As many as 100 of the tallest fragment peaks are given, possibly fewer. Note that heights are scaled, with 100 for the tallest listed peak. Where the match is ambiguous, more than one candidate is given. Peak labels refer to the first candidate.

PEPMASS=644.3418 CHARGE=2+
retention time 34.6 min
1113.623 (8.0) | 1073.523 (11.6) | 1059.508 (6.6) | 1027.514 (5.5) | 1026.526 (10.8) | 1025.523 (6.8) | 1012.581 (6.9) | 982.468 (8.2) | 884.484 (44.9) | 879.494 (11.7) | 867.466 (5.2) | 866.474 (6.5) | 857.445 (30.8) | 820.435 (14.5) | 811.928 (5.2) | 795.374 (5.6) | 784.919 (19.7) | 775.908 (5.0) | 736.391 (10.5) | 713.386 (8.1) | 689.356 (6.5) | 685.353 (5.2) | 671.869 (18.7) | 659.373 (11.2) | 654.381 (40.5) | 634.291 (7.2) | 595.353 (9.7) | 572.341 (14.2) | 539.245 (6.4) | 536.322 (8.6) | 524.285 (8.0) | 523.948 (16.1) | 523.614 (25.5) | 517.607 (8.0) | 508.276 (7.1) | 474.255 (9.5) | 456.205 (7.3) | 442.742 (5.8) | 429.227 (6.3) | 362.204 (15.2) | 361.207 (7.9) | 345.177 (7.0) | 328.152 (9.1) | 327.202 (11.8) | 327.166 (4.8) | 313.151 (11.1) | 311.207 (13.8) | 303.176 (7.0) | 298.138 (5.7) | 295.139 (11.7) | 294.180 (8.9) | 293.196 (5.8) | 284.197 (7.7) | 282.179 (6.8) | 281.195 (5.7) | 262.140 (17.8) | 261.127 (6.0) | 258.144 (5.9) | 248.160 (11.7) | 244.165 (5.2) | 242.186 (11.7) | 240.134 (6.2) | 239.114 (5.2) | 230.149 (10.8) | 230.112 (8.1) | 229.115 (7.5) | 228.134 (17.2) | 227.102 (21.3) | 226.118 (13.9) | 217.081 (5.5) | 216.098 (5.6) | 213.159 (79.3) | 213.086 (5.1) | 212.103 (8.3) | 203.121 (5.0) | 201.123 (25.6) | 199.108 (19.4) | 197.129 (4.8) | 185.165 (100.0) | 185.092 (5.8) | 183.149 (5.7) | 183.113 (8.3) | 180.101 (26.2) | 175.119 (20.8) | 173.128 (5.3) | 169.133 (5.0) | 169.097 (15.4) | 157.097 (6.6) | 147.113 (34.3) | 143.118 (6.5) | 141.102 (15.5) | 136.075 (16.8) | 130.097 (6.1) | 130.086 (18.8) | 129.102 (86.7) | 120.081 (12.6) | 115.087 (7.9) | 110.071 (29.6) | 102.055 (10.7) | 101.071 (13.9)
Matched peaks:
- 147.113: y1 +K
- 262.140: y2 +D
- 361.207: y3 +V
- 654.381: y6 +PPV
- 879.494: y8 +PQ
- 242.186: b2 +KL
- 634.291: b5 +S(ph)PQ
- 129.102: y1-H2O
- 130.086: y1-NH3
- 311.207: b3-H3PO4
- 536.322: b5-H3PO4
- 595.353: parent-H3PO4++
- 101.071: immonium Q
Best hit: KLS(ph)PQPPVVDK - 80%

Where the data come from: This one is from Drosophila melanogaster. The sample was digested using trypsin. MS2 spectra: HCD, acquired on Q Exactive.